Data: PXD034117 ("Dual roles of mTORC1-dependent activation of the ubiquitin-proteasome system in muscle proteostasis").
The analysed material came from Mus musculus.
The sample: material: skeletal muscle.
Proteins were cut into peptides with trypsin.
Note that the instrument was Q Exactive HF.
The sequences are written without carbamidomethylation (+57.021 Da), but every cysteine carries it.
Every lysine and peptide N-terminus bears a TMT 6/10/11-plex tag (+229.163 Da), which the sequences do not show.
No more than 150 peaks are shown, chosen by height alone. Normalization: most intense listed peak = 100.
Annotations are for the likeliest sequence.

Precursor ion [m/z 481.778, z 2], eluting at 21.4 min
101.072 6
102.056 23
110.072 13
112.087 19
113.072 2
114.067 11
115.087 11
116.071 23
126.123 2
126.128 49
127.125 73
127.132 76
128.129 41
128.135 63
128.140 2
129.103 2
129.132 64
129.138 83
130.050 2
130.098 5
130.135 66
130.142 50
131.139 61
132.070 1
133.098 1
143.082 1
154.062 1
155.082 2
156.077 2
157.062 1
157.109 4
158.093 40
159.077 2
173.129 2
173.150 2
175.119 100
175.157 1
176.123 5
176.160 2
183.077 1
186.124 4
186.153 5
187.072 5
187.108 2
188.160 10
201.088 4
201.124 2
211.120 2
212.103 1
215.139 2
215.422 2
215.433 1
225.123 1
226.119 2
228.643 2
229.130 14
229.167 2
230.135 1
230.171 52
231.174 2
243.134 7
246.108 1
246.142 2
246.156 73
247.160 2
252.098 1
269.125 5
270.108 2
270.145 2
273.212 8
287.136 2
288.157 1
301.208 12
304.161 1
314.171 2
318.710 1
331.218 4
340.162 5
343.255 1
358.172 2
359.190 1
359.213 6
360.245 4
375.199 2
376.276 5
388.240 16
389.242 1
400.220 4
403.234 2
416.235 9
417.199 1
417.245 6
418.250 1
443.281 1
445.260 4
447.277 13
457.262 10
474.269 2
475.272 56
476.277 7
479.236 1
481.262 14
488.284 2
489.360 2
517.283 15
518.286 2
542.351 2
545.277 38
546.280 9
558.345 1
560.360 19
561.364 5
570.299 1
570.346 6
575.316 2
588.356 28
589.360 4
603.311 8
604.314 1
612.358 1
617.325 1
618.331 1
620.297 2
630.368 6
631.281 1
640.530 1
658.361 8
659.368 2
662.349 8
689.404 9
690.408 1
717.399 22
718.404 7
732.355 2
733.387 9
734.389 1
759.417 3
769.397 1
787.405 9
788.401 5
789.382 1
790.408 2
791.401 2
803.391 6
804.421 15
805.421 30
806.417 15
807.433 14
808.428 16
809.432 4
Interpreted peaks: 175.119 y1, 246.156 y2, 375.199 y3, 488.284 y4, 575.316 y5, 662.349 y6, 301.208 b1, 388.240 b2, 475.272 b3, 588.356 b4, 717.399 b5, 157.109 y1-18, 158.093 y1-17, 229.130 y2-17, 358.172 y3-17, 457.262 b3-18, 570.346 b4-18, 273.212 a1, 360.245 a2, 447.277 a3, 560.360 a4, 689.404 a5, 173.129 int. SI-28, 183.077 int. EA-18, 201.088 int. EA, 201.124 int. SI, 215.139 int. IE-28, 225.123 int. IE-18, 243.134 int. IE, 270.145 int. SSI-18, 288.157 int. SSI, 314.171 int. IEA, 417.199 int. SSIE, 102.056 immonium E, 112.087 immonium R-17, 230.171 tag ion, 126.123 reporter, 126.128 reporter, 127.125 reporter, 127.132 reporter, 128.129 reporter, 128.135 reporter, 128.140 reporter, 129.132 reporter, 129.138 reporter, 130.135 reporter, 130.142 reporter, 131.139 reporter, 176.123 y1 isotope, 230.135 y2-17 isotope, 231.174 tag ion isotope, 247.160 y2 isotope, 389.242 b2 isotope, 476.277 b3 isotope, 561.364 a4 isotope, 589.360 b4 isotope, 690.408 a5 isotope, 718.404 b5 isotope
Possible identities: {"ASSIEAR": "very strong, 99%"}
Chemical formula: C37[13C]4H72N11[15N]O14
Calculated monoisotopic mass: 961.5395 Da
Backbone bonds with an ion: 6 of 6
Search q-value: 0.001
From protein: Endoplasmic reticulum resident protein 29 (Erp29, P57759)
Location: 173-179
Residues whose order the peaks leave open: none